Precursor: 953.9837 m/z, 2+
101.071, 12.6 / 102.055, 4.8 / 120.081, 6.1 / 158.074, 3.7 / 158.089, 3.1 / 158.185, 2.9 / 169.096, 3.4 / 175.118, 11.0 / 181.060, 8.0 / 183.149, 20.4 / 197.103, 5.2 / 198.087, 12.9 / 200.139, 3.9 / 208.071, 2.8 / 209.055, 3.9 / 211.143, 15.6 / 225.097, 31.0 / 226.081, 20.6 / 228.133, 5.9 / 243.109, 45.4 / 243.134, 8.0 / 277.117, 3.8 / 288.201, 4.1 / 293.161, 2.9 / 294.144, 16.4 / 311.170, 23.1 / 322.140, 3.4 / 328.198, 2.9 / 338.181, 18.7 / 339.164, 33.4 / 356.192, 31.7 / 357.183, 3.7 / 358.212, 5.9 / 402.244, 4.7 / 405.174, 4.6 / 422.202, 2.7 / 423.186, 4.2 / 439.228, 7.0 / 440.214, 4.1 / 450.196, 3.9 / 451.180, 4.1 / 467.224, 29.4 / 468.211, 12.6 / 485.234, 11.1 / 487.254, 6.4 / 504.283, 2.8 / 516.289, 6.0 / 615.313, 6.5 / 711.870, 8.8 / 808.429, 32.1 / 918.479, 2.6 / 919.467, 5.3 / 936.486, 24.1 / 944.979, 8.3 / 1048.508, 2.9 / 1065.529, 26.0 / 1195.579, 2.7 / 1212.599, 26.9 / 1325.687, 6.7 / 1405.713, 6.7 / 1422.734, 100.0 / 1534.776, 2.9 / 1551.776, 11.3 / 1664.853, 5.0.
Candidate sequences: unassigned
Measured neutral mass: 1905.953 Da

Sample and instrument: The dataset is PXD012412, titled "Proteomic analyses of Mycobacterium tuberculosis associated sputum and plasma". Species in the dataset: Mycobacterium tuberculosis and Homo sapiens. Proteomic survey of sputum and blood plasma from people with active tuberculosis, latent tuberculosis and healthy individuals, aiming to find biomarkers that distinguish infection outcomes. Sample conditions: extract: FASP tryptic digest. Digested with trypsin. Tandem mass spectra were obtained on Q Exactive by means of HCD fragmentation.